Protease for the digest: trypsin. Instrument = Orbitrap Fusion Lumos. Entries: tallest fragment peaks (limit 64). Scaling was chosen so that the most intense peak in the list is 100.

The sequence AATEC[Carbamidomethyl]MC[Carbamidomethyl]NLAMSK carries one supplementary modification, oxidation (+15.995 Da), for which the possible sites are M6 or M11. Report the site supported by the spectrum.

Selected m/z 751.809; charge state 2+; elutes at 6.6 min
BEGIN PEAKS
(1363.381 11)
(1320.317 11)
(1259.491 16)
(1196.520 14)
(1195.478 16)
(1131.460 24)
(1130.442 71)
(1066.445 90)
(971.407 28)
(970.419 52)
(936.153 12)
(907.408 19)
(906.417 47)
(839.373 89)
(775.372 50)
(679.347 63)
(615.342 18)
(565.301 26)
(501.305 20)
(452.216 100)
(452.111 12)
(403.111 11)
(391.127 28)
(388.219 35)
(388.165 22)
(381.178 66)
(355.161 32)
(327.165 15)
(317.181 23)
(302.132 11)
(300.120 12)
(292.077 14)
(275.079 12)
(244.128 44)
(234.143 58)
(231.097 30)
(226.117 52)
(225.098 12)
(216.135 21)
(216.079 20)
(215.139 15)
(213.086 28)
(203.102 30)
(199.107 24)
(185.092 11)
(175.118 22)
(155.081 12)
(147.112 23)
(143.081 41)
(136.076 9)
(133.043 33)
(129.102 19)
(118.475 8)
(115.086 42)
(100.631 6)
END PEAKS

The site that agrees with y3+ at 381.178, y4+ at 452.216 and y7+ at 839.373 is M11 and not M6. The site turns out to be M11: AATEC[Carbamidomethyl]MC[Carbamidomethyl]NLAM[Oxidation]SK.

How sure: 99%
Interpreted peaks:
147.11 y1+
234.14 y2+
381.18 y3+
452.22 y4+
565.30 y5+
679.35 y6+
839.37 y7+
970.42 y8+
1130.44 y9+
1259.49 y10+
143.08 b2+
244.13 b3+
129.10 y1-H2O+
317.18 y3-CH4SO+
388.22 y4-CH4SO+
501.31 y5-CH4SO+
615.34 y6-CH4SO+
775.37 y7-CH4SO+
906.42 y8-CH4SO+
1066.45 y9-CH4SO+
226.12 b3-H2O+
355.16 b4-H2O+
115.09 a2+
216.14 a3+
203.10 internal TE-CO
213.09 internal TE-H2O
231.10 internal TE
275.08 internal C[Carbamidomethyl]N
292.08 internal C[Carbamidomethyl]M
302.13 internal ATE
388.17 internal C[Carbamidomethyl]NL
391.13 internal TEC[Carbamidomethyl]
452.11 internal C[Carbamidomethyl]MC[Carbamidomethyl]
133.04 C(cam) immonium